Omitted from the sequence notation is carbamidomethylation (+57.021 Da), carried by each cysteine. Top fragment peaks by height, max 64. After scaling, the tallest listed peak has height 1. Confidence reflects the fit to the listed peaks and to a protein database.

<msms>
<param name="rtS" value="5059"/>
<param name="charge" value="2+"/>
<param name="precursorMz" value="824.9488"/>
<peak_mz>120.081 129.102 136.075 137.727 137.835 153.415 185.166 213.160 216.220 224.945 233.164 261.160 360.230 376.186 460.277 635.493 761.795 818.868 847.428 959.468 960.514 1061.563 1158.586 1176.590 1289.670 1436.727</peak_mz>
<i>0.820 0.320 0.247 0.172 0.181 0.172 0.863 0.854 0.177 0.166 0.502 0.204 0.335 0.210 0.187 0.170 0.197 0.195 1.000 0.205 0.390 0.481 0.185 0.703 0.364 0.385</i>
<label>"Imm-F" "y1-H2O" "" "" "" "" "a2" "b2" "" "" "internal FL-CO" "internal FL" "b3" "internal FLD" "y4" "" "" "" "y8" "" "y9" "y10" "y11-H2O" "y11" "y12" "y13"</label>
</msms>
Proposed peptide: LVFLDTLGCGLEALK (confidence 0.99)
Modifications: only the fixed ones; Molecular formula: C75H125N17O22S; Precursor error: -4.6 ppm; Share of listed intensity explained: 81%; Cleavages seen: 7 of 14; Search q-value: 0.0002; Order taken from the database: L1-V2, G8-L11, E12-K15

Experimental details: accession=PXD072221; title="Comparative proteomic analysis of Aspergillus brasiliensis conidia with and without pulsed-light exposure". The material is from Aspergillus brasiliensis CBS 101740. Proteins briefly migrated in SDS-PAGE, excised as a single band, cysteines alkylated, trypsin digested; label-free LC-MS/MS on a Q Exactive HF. Recorded for this sample: strain: CBS 101740; material: conidia; treatment: untreated control; dose: 0 J/cm2. The digesting enzyme was trypsin. Tandem mass spectra were obtained on Q Exactive HF.